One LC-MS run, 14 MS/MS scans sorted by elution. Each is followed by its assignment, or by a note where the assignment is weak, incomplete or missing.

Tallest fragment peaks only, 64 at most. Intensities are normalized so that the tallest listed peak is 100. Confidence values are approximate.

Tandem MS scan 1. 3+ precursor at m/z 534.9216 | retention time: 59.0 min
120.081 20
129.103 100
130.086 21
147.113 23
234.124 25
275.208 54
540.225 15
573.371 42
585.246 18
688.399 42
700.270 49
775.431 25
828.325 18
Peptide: [+57.0215]-GFHGEDQSDANLKK [0.60]; GFH[+57.0215]GEDQSDANLKK [0.10]
Labelled peaks for the first candidate:
120.081 → imm F
129.103 → y1-H2O
130.086 → y1-NH3
147.113 → y1
234.124 → a2
275.208 → y2
573.371 → y5
585.246 → b5
688.399 → y6
700.270 → b6
775.431 → y7
828.325 → b7

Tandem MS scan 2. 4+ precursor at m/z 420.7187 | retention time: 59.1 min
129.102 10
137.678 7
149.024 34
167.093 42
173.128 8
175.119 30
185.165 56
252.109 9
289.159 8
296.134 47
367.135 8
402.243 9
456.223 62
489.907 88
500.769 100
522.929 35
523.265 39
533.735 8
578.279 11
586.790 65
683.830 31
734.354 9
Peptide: LVTH[+57.0215]GDNREQALNR [0.65]; [+57.0215]-LVTHGDNREQALNR [0.05]
Labelled peaks for the first candidate:
175.119 → y1
185.165 → a2
252.109 → internal H[+57.0215]G
289.159 → y2
296.134 → internal TH[+57.0215]
367.135 → internal H[+57.0215]GD
402.243 → y3
456.223 → y11(3+)
489.907 → y12(3+)
500.769 → y8(2+)
522.929 → y13(3+)
523.265 → y13(3+) iso1
578.279 → y10-NH3(2+)
586.790 → y10(2+)
683.830 → y11(2+)
734.354 → y12(2+)

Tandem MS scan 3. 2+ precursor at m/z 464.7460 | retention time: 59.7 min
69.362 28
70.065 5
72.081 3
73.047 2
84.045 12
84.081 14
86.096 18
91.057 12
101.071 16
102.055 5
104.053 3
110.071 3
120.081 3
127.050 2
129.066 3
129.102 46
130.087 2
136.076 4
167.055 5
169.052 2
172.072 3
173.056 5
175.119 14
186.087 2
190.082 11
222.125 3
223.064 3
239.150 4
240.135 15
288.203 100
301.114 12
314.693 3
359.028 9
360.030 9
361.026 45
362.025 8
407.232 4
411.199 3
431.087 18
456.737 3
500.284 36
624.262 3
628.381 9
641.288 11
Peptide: N[+0.9840]GQPSVGLR [0.95]
Explained intensity: 41% | Bond coverage: 5 of 8 | Protein: Proteasome subunit alpha type-2 (pas-2, Q27488) | Protein positions: 30-38 | Order taken from the database: P4-G7
Labelled peaks:
70.065 → imm P
72.081 → imm V
84.045 → imm Q-NH3
86.096 → imm L/I
101.071 → imm Q
173.056 → b2
175.119 → y1
288.203 → y2
301.114 → b3
314.693 → y6(2+)
407.232 → y8(2+)
624.262 → b7-NH3
628.381 → y6
641.288 → b7

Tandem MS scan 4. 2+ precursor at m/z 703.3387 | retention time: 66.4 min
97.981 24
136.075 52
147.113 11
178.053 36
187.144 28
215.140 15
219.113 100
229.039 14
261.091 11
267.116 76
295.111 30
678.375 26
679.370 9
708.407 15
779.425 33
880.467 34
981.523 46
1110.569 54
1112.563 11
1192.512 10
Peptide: YMETTTTTTVTR picked at isotope +1 [0.90]
Explained intensity: 57% | Bond coverage: 5 of 11 | Protein: AO13 ankyrin (unc-44, Q17343) | Protein positions: 4701-4712 | Order taken from the database: Y1-M2, T7-R12
Labelled peaks:
136.075 → imm Y
261.091 → internal ME
267.116 → a2
295.111 → b2
678.375 → y6
779.425 → y7
880.467 → y8
981.523 → y9
1110.569 → y10

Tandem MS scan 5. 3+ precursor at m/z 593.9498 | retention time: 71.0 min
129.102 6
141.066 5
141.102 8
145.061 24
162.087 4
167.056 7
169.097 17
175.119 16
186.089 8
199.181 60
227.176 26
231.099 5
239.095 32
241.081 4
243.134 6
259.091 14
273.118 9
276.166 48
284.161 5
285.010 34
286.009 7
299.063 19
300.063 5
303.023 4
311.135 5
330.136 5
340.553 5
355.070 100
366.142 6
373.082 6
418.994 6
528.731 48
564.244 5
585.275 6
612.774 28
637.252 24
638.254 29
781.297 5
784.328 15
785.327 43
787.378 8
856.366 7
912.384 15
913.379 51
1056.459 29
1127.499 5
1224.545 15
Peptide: IIEEAPAPNMEH[+57.0215]DTR [0.60]; IIEEAPAPNMEHD[+57.0215]TR [0.15]
Labelled peaks for the first candidate:
175.119 → y1
199.181 → a2
227.176 → b2
276.166 → y2
528.731 → y8(2+)
564.244 → y9(2+)
585.275 → y4
612.774 → y10(2+)
781.297 → internal PNMEH[+57.0215]D
1056.459 → y8
1127.499 → y9
1224.545 → y10

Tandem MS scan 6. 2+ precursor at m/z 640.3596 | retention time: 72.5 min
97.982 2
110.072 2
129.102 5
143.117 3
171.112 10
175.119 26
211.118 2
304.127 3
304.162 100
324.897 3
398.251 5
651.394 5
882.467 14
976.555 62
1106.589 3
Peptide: AVARPGVPLDER [0.90]
Explained intensity: 91% | Bond coverage: 5 of 11 | Protein: Propionyl-CoA carboxylase alpha chain, mitochondrial (pcca-1, Q19842) | Protein positions: 20-31 | Peptide ends: one end was not made by the enzyme | Order taken from the database: A1-V2, A3-R4, P5-V7, P8-D10
Labelled peaks:
143.117 → a2
171.112 → b2
175.119 → y1
304.162 → y2
398.251 → b4
651.394 → b7
882.467 → y8
976.555 → b10

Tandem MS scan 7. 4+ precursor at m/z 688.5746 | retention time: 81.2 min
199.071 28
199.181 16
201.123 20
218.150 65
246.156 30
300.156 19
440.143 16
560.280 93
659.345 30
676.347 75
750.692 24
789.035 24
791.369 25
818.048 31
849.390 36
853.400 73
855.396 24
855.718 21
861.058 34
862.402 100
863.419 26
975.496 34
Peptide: AVESN[+0.9840]GSQSGKPVKDC[+57.0215]MIADC[+57.0215]GQLKA [0.75]
Labelled peaks:
201.123 → y2-NH3
218.150 → y2
300.156 → b3
676.347 → y6
750.692 → y21(3+)
789.035 → y22(3+)
791.369 → y7
818.048 → y23(3+)
853.400 → y15(2+)
861.058 → y24(3+)
862.402 → y8
975.496 → y9

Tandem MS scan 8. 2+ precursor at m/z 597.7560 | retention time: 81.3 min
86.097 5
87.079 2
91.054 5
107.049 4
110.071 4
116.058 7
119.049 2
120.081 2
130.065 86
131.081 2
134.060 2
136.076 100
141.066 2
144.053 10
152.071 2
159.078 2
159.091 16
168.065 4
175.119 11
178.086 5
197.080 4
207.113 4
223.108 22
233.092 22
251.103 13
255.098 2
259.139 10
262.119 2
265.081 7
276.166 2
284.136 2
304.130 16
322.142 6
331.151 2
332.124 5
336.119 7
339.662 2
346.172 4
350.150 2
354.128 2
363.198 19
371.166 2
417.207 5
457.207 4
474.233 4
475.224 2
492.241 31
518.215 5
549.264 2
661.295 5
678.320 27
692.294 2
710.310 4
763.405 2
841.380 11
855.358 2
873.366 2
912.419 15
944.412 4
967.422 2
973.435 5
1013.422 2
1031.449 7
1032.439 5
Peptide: unidentified

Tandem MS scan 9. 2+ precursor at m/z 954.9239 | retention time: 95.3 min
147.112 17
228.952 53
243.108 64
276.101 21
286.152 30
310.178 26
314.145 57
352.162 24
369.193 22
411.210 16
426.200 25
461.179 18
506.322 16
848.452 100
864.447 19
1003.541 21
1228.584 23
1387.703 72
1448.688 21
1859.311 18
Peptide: GANAM[+15.9949]GYSNYP[+15.9949]DNVIYK [0.30]
Labelled peaks:
147.112 → y1
243.108 → b3
276.101 → internal AM[+15.9949]G
286.152 → a4
310.178 → y2
314.145 → b4
461.179 → b5
864.447 → y7
1228.584 → y10

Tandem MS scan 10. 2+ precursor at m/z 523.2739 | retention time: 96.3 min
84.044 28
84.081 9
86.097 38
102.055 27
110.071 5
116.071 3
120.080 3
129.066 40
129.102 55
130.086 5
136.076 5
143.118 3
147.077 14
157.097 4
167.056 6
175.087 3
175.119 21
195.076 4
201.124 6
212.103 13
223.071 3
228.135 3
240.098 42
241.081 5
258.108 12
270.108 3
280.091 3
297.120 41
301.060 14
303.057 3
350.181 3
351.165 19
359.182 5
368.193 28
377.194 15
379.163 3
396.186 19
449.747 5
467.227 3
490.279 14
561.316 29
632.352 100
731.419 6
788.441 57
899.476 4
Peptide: EQGVAALW[+15.9949]R [0.90]
Explained intensity: 72% | Bond coverage: 7 of 8 | Order taken from the database: E1-Q2
Labelled peaks:
84.044 → imm E-H2O
86.097 → imm L/I
102.055 → a1
129.102 → internal GV-CO
157.097 → internal GV
175.119 → y1
228.135 → internal GVA
240.098 → b2-H2O
241.081 → b2-NH3
258.108 → b2
297.120 → b3-H2O
359.182 → y2-H2O
377.194 → y2
396.186 → b4-H2O
467.227 → b5-H2O
490.279 → y3
561.316 → y4
632.352 → y5
731.419 → y6
788.441 → y7
899.476 → y8-NH3

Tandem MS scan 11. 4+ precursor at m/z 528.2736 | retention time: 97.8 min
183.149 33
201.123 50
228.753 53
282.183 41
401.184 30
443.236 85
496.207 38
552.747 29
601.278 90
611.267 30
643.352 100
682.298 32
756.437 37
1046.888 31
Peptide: LPLKQSEIPLN[+0.9840]GHAFEC[+57.0215]R [0.85]
Explained intensity: 48% | Bond coverage: 5 of 17 | Protein: Methylcrotonoyl-CoA carboxylase subunit alpha, mitochondrial (mccc-1, O45430) | Protein positions: 338-355 | Order taken from the database: L1-I8, N11-H13, F15-R18
Labelled peaks:
183.149 → a2
282.183 → b5-NH3(2+)
401.184 → y10(3+)
496.207 → y8(2+)
552.747 → y9(2+)
601.278 → y10(2+)
611.267 → y4
682.298 → y5

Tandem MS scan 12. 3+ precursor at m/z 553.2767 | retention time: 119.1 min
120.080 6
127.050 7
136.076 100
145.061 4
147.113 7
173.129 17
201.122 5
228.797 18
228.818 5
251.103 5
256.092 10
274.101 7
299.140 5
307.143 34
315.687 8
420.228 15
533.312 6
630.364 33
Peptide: GSEISIYYDPLIC[+57.0215]K [0.99]
Explained intensity: 87% | Bond coverage: 7 of 13 | Protein: Propionyl-CoA carboxylase alpha chain, mitochondrial (pcca-1, Q19842) | Protein positions: 424-437 | Peptide ends: one end was not made by the enzyme | Order taken from the database: G1-S2, I4-D9
Labelled peaks:
127.050 → b2-H2O
136.076 → imm Y
145.061 → b2
147.113 → y1
173.129 → internal IS-CO
201.122 → internal IS
256.092 → b3-H2O
274.101 → b3
307.143 → y2
315.687 → y5(2+)
420.228 → y3
533.312 → y4
630.364 → y5

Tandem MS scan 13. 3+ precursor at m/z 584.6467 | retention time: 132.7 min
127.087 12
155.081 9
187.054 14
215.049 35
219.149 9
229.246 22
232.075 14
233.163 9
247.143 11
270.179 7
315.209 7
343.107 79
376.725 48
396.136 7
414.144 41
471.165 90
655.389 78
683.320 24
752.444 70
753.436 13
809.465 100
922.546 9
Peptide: C[+39.9949]AQAGLVFIGPPAQAIR [0.75]
Labelled peaks:
127.087 → internal GP-CO
155.081 → internal GP
187.054 → a2
215.049 → b2
219.149 → internal VF-CO
247.143 → internal VF
270.179 → internal GLV
343.107 → b3
376.725 → y7(2+)
396.136 → b4-H2O
414.144 → b4
471.165 → b5
655.389 → y6
683.320 → b7
752.444 → y7
809.465 → y8
922.546 → y9

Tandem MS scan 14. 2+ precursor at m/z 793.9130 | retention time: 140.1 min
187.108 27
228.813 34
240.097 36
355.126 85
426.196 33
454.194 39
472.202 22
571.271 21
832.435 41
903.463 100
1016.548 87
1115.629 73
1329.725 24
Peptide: EQDVVIAFASALN[-17.0265]AR [0.35]
Labelled peaks:
240.097 → b2-H2O
355.126 → b3-H2O
454.194 → b4-H2O
472.202 → b4
571.271 → b5
832.435 → y8
903.463 → y9
1016.548 → y10
1115.629 → y11
1329.725 → y13

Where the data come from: Organism: Caenorhabditis elegans. The study asks how C. elegans encodes a learned salt concentration, and seeks neuronal targets of the kinase PKC-1. Neuron-specific proteins were biotinylated by pan-neuronal TurboID and enriched with streptavidin. Total and phosphopeptide profiles were then compared between pkc-1 loss-of-function mutants and worms expressing gain-of-function pkc-1 pan-neuronally, in triplicate. Experimental condition: material: whole animals, neuronal proteins labelled by TurboID; genotype: pkc-1(nj3) loss of function; pan-neuronal TurboID; time: young adult; extract: streptavidin-enriched proteins, total peptides. Protease for the digest: trypsin. Instrument and fragmentation method: Q Exactive HF, HCD.